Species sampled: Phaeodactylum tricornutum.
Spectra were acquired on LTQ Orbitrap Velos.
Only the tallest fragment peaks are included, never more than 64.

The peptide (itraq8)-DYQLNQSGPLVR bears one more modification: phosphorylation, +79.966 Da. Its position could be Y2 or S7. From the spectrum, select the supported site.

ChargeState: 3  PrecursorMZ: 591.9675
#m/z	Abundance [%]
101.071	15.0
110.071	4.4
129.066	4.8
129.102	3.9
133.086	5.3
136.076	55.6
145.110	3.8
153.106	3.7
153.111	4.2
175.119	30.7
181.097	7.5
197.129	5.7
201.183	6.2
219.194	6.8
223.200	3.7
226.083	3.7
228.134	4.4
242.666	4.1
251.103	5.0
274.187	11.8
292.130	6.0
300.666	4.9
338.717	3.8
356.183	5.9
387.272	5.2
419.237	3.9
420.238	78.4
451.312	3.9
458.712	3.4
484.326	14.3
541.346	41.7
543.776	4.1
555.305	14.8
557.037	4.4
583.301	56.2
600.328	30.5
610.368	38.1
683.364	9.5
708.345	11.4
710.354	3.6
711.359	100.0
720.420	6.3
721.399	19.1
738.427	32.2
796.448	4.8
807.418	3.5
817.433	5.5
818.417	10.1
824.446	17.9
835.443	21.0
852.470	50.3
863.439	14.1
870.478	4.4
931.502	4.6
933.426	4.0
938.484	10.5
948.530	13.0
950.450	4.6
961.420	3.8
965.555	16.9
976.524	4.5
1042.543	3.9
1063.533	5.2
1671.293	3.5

Modification site S7, peptide (itraq8)-DYQLNQS(ph)GPLVR. The ion evidence from b2 at 583.301, b3 at 711.359 and b4 at 824.446 matches a modified S7 and not a modification on Y2.

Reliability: 0.99
Assignments: Q immonium 101.071, Y immonium 136.076, y1 175.119, int LN 228.134, y4^2+ 242.666, y2 274.187, int YQ 292.130, y3 387.272, b1 420.238, y4 484.326, y5 541.346, a2 555.305, b2 583.301, y6-98 610.368, a3 683.364, y6 708.345, b3 711.359, y7-98 738.427, a4 796.448, b4-17 807.418, b4 824.446, y8-98 852.470, y8-17 933.426, b5 938.484, y8 950.450, y9-98 965.555, y9 1063.533